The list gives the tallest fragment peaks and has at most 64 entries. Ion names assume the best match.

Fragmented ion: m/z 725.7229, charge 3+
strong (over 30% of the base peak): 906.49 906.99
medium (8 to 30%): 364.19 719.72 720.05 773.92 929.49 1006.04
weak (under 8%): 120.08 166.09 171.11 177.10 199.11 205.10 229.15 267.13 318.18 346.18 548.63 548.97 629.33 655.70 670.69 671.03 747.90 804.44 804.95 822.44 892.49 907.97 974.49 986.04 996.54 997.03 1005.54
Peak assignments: 120.08 immonium F, 166.09 y1, 171.11 int PT-28, 177.10 a2, 199.11 int PT, 205.10 b2, 267.13 y2, 318.18 b3, 346.18 y3-18, 364.19 y3, 629.33 y6, 719.72 p-18^3, 720.05 p-17^3, 773.92 b13^2, 822.44 b14^2, 906.49 b16^2, 906.99 b16^2 M+1, 929.49 y16^2, 986.04 y17^2, 996.54 b18-18^2, 997.03 b18-17^2, 1005.54 b18^2, 1006.04 b18^2 M+1
Proposed sequence: GFLPYRPPRPAFFPPAPTF
Confidence: 90%
Mods: none
Monoisotopic mass: 2174.1466 Da
Explained intensity: 94%
Bonds covered: 7 of 18
Measured neutral mass: 2174.147 Da
Order not shown by the fragments: G1-F2, P4-F13, P15-A16

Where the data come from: Recorded for this sample: run type: standard. Tandem mass spectra were obtained by HCD. The peptides are synthetic standards.